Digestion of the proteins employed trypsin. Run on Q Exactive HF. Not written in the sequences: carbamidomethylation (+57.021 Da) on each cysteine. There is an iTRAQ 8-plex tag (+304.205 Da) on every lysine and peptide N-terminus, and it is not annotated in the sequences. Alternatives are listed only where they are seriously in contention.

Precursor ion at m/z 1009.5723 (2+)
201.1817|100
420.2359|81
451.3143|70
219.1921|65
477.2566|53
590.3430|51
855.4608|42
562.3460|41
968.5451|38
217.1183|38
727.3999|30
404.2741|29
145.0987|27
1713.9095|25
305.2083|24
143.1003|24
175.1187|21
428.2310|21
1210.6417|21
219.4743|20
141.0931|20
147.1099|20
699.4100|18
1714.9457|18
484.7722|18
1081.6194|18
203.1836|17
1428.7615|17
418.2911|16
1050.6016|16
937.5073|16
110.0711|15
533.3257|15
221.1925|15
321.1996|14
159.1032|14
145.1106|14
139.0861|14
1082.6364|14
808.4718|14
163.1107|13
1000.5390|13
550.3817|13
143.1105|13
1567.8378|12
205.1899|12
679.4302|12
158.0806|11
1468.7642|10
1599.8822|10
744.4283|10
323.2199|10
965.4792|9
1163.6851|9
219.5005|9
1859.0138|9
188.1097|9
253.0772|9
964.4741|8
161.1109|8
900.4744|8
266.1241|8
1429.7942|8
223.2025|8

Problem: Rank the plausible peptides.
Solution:
  DGIHQLIEEEVK	0.99

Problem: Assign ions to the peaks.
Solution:
110.07 → immonium H
266.12 → HQ internal
420.24 → b1
451.31 → y1
477.26 → b2
484.77 → b6++
550.38 → y2
562.35 → a3
590.34 → b3
679.43 → y3
699.41 → a4
727.40 → b4
808.47 → y4
855.46 → b5
937.51 → y5
968.55 → b6
1050.60 → y6
1081.62 → b7
1163.69 → y7
1468.76 → b10
1567.84 → b11

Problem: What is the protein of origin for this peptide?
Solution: palmitoyl-protein hydrolase (C7M84_018340, A0A423SHU2), residues 105 to 116.

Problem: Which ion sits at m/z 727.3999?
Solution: m/z 727.3999 is labelled b4, which refers to the first 4 residues (DGIH), charge 1+.